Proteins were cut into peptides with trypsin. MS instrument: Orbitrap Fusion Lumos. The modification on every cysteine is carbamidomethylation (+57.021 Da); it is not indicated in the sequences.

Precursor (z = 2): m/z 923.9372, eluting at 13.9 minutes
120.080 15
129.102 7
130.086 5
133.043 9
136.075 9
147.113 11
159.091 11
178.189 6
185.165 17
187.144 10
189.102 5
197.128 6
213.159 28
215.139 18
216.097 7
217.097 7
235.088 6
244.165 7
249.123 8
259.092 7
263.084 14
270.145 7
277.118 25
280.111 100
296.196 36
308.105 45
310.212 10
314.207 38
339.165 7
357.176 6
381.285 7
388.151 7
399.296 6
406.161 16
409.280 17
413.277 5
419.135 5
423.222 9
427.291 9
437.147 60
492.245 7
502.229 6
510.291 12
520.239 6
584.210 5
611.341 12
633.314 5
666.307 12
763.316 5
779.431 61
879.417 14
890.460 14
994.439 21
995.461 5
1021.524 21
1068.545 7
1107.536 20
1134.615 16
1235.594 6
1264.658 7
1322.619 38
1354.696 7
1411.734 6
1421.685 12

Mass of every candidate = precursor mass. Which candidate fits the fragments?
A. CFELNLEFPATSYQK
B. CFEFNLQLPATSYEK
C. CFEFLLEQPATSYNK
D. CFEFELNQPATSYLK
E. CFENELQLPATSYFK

Option D, CFEFELNQPATSYLK.

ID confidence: firm, 99%
Marked peaks: {"147.113": "y1", "510.291": "y4", "611.341": "y5", "779.431": "y7", "1021.524": "y9", "1134.615": "y10", "308.105": "b2", "437.147": "b3", "584.210": "b4", "129.102": "y1-H2O", "130.086": "y1-NH3", "890.460": "y8-NH3", "419.135": "b3-H2O", "133.043": "a1", "280.111": "a2", "249.123": "int FE-CO", "270.145": "int PAT", "277.118": "int FE", "339.165": "int ELN-H2O", "357.176": "int ELN", "388.151": "int EFE-H2O", "406.161": "int EFE", "520.239": "int PATSY", "120.080": "Imm-F", "136.075": "Imm-Y"}